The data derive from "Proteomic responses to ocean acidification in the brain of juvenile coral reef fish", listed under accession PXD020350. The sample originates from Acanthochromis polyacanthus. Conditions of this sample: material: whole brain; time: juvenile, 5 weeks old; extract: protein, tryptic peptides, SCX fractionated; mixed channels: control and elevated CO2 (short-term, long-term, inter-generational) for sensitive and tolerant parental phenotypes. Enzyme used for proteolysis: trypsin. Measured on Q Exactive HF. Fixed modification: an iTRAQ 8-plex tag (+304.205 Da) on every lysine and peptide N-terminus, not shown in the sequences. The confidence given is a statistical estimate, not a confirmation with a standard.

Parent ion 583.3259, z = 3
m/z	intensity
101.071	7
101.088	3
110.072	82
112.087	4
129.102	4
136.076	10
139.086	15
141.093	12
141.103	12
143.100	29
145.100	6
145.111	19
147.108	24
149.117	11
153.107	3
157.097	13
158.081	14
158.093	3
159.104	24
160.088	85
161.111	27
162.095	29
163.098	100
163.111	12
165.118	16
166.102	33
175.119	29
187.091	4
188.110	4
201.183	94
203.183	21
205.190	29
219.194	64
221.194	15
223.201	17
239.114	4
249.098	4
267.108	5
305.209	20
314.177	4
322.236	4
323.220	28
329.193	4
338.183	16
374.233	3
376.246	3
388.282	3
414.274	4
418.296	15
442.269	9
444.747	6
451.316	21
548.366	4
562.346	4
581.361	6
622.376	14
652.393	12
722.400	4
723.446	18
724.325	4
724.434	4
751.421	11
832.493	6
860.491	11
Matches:
* LYAAHHEGNK: firm
Mods: only the fixed ones
Calculated mass: 1746.9627 Da
Share of listed intensity explained: 21%
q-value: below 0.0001
Neutral mass: 1746.956 Da
Residues the ladder does not order: G8-N9
Fragment assignments: 110.07 -> imm(H) | 451.32 -> y1 | 305.21 -> whole tag | 723.45 -> b4 | 418.30 -> b1 | 622.38 -> y3 | 652.39 -> b3 | 751.42 -> y4 | 860.49 -> b5 | 136.08 -> imm(Y) | 832.49 -> a5 | 581.36 -> b2 | 444.75 -> y5++